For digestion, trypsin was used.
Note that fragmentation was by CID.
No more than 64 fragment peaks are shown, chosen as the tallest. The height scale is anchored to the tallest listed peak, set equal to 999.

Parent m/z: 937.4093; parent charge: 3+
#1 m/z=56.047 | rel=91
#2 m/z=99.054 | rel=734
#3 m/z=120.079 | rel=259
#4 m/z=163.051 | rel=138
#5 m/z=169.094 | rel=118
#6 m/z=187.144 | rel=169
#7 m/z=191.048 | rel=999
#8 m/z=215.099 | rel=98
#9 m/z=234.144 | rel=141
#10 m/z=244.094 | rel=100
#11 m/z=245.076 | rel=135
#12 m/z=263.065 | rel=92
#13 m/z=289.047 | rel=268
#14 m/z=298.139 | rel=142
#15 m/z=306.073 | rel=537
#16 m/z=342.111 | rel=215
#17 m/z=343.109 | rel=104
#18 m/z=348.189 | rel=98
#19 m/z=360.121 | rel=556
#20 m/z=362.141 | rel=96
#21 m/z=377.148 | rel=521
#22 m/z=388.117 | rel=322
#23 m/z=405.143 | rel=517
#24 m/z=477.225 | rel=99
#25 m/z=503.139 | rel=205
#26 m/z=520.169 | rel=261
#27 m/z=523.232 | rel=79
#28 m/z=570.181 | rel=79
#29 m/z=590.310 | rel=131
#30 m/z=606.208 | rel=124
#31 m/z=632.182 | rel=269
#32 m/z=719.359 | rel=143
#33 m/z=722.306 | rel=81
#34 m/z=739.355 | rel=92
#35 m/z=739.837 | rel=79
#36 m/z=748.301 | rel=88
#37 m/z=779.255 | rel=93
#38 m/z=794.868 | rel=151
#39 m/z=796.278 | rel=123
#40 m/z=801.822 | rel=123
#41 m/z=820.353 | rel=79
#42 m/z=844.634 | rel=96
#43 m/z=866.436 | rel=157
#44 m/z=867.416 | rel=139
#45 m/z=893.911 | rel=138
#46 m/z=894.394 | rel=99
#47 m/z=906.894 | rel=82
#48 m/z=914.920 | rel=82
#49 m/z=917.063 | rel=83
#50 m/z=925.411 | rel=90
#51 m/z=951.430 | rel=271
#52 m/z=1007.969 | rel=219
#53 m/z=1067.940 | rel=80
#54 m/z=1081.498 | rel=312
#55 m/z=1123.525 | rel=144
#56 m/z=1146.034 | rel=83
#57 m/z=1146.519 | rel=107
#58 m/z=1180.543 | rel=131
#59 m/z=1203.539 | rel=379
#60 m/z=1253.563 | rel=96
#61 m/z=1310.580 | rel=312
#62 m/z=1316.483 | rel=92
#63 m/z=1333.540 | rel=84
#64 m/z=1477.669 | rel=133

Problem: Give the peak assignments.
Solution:
m/z 120.079: Imm-F
m/z 163.051: a1
m/z 191.048: b1
m/z 234.144: y2
m/z 244.094: int EN
m/z 245.076: int DE
m/z 298.139: int PAE
m/z 306.073: b2
m/z 348.189: y3
m/z 377.148: a3
m/z 405.143: b3
m/z 477.225: y4
m/z 520.169: b4
m/z 590.310: y5
m/z 719.359: y6
m/z 739.355: y14^2
m/z 796.278: b6
m/z 866.436: y7
m/z 893.911: y17^2
m/z 951.430: y18^2
m/z 1007.969: y19^2
m/z 1081.498: y20^2
m/z 1123.525: y10
m/z 1146.034: y21^2
m/z 1180.543: y11
m/z 1203.539: y22^2
m/z 1310.580: y24^2
m/z 1333.540: b11
m/z 1477.669: y14

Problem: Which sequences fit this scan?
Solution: (+43.01)-M(+15.99)DVDEFIDTHAPAEGGEAFELENSK 90%

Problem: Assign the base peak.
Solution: m/z 191.048 corresponds to b1, i.e. the first residue (M), charge 1+.

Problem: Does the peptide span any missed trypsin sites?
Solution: No site was missed.